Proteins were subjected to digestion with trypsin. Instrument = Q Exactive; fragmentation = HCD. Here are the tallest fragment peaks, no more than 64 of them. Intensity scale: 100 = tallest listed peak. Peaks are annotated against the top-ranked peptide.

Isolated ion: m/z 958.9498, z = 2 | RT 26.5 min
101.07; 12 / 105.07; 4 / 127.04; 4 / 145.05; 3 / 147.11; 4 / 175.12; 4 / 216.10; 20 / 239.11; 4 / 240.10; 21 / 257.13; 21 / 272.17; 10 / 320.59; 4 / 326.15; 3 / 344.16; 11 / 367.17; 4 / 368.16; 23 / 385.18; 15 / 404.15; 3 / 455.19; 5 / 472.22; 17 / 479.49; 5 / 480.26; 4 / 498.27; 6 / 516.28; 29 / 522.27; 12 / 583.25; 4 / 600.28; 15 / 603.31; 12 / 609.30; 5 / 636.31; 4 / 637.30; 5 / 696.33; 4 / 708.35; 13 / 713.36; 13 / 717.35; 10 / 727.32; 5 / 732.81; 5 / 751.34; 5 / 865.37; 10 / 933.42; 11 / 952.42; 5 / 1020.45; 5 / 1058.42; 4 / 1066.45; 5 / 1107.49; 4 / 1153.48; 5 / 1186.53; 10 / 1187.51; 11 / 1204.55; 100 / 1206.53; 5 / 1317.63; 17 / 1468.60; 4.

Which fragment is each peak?
147.11 = y1 +K, 516.28 = y5, 603.31 = y6 +S, 717.35 = y7 +N, 933.42 = y9 +TD, 1020.45 = y10 +S, 1107.49 = y11 +S, 1204.55 = y12 +P, 1317.63 = y13 +L, 216.10 = b2 +SQ, 344.16 = b3 +Q, 472.22 = b4 +Q, 600.28 = b5 +Q, 713.36 = b6 +L, 498.27 = y5-H2O, 1186.53 = y12-H2O, 1187.51 = y12-NH3, 326.15 = b3-H2O, 455.19 = b4-NH3, 583.25 = b5-NH3, 696.33 = b6-NH3, 257.13 = internal-QQ, 385.18 = internal-QQQ, 101.07 = imm(Q)

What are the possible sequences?
SQQQQLPSSTDNSPSNAK, probability 0.99

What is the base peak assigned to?
m/z 1204.55 is labelled y12, which refers to the last 12 residues (PSSTDNSPSNAK), charge 1+.

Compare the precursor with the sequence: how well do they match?
Theory gives m/z 958.9509; the error is then -1.1 ppm.

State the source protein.
Rho guanine nucleotide exchange factor 2, isoform D (RhoGEF2, A1ZAN6), residues 639 to 656.

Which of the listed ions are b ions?
b2, b3, b4, b5 and b6.